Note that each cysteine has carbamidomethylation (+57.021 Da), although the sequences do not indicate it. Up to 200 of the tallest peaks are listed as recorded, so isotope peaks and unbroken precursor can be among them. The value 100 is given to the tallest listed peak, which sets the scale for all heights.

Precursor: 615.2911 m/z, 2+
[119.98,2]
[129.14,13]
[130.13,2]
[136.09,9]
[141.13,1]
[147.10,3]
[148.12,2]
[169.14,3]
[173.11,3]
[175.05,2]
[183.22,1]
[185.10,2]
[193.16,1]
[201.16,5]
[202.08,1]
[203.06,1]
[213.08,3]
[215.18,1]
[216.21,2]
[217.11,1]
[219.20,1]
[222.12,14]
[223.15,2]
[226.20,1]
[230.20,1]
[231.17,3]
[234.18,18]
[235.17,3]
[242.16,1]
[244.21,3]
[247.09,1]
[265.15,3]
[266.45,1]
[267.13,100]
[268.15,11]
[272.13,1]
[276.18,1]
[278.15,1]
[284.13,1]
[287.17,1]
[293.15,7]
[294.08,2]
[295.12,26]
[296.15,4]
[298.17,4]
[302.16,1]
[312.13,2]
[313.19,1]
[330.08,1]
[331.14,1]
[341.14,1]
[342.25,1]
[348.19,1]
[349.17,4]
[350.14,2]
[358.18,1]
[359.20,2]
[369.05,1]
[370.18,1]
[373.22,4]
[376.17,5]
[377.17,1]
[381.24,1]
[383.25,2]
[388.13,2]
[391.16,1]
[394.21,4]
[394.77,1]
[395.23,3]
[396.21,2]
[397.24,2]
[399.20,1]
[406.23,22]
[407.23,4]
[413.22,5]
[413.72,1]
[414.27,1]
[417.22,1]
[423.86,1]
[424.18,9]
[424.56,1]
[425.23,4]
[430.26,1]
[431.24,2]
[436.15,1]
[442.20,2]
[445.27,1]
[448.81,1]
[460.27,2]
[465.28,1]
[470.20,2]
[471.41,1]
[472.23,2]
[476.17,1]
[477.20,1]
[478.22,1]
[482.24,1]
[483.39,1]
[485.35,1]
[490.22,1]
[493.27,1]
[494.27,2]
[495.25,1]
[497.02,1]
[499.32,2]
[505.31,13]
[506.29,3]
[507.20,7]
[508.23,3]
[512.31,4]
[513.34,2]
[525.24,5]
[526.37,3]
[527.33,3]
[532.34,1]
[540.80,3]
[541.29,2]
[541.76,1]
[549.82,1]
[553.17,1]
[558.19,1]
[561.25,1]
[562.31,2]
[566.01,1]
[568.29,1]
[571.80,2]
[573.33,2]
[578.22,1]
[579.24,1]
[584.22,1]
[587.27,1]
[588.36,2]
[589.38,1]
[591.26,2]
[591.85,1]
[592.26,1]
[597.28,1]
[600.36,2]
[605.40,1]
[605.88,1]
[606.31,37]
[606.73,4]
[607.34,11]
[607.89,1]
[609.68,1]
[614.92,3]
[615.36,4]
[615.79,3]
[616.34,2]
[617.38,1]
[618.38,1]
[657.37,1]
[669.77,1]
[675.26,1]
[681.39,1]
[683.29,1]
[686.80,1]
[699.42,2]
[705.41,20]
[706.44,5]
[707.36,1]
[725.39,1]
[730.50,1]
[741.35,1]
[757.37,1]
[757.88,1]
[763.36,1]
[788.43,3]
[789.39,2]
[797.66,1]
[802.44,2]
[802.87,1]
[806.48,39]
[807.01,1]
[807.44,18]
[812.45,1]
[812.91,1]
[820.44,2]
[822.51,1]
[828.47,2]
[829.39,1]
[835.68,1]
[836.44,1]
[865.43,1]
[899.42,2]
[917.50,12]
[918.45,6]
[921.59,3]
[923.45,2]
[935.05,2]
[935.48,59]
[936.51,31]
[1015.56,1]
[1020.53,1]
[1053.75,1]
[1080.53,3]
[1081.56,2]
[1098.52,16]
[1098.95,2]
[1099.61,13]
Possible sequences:
  MYETVTVGDSK | high, 99%
Modified residues: none
Formula: C52H84N12O20S
Calculated monoisotopic mass: 1228.5646 Da
Cleavages seen: 9 of 10
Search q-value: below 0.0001
Source protein: A-type ATP synthase subunit A (atpA, A9A2R0)
Taxon: Nitrosopumilus maritimus
Neutral mass: 1228.568 Da
Labelled peaks: a2 (267.13) | y9 (935.48) | y8 (806.48) | y9 M+1 (936.51) | b2 (295.12) | y4 (406.23) | y7 (705.41) | y2 (234.18) | y10 (1098.52) | y5 (505.31) | y1-H2O (129.14) | y9-H2O (917.50) | Y immonium (136.09) | b3 (424.18) | b4-H2O (507.20) | y7 M+1 (706.44) | b4 (525.24) | y4 M+1 (407.23) | y3 (349.17) | y8-H2O (788.43) | y5 M+1 (506.29) | y1 (147.10) | y10-H2O (1080.53) | y6-H2O (588.36) | y10-H2O M+1 (1081.56) | y6-H2O M+1 (589.38)

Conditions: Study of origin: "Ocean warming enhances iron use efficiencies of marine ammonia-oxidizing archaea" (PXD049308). The sample analysed here came from Nitrosopumilus maritimus SCM1. Protease used: trypsin. The mass spectrometer was Orbitrap Fusion. Expect fragment mass errors of up to 0.5 m/z.